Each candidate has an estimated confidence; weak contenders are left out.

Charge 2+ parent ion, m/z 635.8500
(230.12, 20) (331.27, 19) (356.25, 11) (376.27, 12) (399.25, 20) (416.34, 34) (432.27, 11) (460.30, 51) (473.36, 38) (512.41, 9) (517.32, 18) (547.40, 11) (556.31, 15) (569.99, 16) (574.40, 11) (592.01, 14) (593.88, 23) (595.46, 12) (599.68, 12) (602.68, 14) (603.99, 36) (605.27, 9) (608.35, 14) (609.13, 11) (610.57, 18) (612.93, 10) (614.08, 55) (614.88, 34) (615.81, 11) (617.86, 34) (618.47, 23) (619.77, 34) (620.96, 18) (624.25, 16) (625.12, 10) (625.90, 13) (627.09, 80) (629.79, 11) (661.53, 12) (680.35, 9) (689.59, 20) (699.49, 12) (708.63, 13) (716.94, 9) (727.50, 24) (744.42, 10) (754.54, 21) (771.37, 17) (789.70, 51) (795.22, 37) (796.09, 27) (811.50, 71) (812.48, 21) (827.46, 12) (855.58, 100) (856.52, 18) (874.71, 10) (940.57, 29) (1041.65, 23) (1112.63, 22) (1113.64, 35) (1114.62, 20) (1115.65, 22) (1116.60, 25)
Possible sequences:
* [TMT6plex]-TEGPLQPSGR (0.99)
Elemental formula: C51[13C]4H92N15[15N]O18
Monoisotopic mass: 1269.6880 Da
Error: -2.0 ppm
Explained intensity: 36%
Bonds covered: 5 of 9
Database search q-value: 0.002
From protein: AHNAK nucleoprotein 2 (Ahnak2, A0A7N9VR94)
Measured neutral mass: 1269.685 Da
Stretches of unproven order: P4-L5, P7-R10
Annotated peaks:
331.27 → b1
399.25 → y4-NH3
416.34 → y4
432.27 → a2
460.30 → b2
517.32 → b3
627.09 → parent-H2O++
699.49 → a5
727.50 → b5
754.54 → y7
811.50 → y8
812.48 → y8 13C
855.58 → b6
856.52 → b6 13C
940.57 → y9

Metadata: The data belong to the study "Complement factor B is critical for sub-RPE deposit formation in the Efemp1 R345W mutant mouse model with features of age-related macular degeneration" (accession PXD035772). The sample originates from Mus musculus. Whole eyes minus lens; reduction, alkylation, ethanol-chloroform precipitation, trypsin digestion, TMT11 labelling, pooled, high-pH reversed-phase fractionation into 12 fractions, SPS-MS3 on Orbitrap Fusion Lumos. The proteins underwent trypsin digestion. Precursors were fragmented using CID; instrument: Orbitrap Fusion Lumos. Expect fragment mass errors of up to 0.5 m/z.